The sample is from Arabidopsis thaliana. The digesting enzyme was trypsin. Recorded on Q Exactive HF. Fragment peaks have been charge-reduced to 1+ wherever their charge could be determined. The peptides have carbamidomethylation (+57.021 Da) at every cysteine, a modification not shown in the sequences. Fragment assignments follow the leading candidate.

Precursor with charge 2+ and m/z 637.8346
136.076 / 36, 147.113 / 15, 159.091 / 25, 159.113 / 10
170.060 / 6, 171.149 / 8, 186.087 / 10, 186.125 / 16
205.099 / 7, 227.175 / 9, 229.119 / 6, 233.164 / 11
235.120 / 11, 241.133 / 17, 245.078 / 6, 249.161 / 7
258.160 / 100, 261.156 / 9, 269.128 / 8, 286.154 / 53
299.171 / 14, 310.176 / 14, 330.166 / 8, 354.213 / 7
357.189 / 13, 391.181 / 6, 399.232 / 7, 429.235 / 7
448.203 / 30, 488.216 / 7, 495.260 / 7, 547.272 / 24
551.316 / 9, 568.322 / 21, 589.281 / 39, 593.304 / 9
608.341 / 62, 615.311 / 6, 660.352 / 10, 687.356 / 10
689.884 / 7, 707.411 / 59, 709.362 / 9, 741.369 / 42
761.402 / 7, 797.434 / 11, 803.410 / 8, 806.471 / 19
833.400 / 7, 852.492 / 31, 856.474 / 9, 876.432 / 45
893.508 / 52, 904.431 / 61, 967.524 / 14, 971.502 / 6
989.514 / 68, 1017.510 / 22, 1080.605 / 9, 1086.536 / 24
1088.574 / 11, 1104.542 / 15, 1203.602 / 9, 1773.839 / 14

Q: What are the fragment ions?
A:
- 391.181: y3 +KED
- 448.203: y4 +G
- 547.272: y5 +V
- 660.352: y6 +I
- 761.402: y7 +T
- 876.432: y8 +D
- 989.514: y9 +I
- 495.260: y9++
- 1088.574: y10 +V
- 286.154: b2 +WV
- 615.311: b5 +IDT
- 245.078: y2-H2O
- 971.502: y9-H2O
- 258.160: a2
- 330.166: internal-IDT
- 429.235: internal-VIDT
- 159.091: W immonium

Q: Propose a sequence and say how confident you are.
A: {"WVIDTIVGKED": "99%"}

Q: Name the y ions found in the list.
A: y3, y4, y5, y6, y7, y8, y9 and y10.

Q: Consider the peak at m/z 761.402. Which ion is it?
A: m/z 761.402 is due to y7, that is, the last 7 residues (TIVGKED), charge 1+.